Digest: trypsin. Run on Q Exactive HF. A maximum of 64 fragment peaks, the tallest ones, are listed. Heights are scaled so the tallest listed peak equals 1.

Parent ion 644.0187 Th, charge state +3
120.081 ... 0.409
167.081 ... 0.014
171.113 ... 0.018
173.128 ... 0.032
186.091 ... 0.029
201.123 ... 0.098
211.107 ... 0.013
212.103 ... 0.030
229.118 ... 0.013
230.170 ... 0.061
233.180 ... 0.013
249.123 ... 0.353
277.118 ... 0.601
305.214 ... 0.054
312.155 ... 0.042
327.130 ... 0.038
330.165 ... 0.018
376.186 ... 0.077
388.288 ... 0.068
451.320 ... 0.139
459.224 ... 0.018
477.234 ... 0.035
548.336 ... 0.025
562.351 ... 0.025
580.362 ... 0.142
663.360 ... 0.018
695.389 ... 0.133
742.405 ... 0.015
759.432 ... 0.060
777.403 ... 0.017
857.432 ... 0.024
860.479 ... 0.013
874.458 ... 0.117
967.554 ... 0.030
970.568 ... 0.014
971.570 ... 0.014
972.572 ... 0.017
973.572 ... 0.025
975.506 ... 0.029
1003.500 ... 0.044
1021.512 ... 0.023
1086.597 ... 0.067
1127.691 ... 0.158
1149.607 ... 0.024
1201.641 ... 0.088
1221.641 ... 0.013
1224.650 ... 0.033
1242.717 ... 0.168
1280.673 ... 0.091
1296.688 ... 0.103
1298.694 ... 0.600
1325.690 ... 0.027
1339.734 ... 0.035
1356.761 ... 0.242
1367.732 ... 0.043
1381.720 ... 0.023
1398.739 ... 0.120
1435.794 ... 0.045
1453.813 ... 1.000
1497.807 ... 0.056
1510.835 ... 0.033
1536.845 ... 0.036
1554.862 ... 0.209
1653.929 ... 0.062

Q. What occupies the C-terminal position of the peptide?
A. That is lysine (K).

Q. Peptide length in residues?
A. Residues: 11.

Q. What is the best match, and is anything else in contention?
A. FEVTPNDK[TMTpro]DEK[TMTpro] [confident, 99%]

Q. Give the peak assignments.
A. y7 (1453.813), b2 (277.118), imm(F) (120.081), a2 (249.123), y6 (1356.761), y8 (1554.862), y5 (1242.717), y4 (1127.691), y2 (580.362), y1 (451.320), y3 (695.389), internal PNDK[TMTpro]D (874.458), internal VT (201.123), b3 (376.186), y9 (1653.929), internal PNDK[TMTpro] (759.432), intact tag (305.214), y7-H2O (1435.794), internal PNDK[TMTpro]DE (1003.500), internal EVT-H2O (312.155), internal PND (327.130), y8-H2O (1536.845), b4 (477.234), y6-NH3 (1339.734), internal VT-CO (173.128), internal PN (212.103), y2-H2O (562.351), internal DK[TMTpro] (548.336), internal EVT (330.165), internal DK[TMTpro]D (663.360), b4-H2O (459.224), internal NDK[TMTpro]D (777.403), internal EV (229.118), internal EV-H2O (211.107)

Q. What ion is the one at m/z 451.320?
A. Ion y1 is the peak at m/z 451.320: the last residue (K), charge 1+.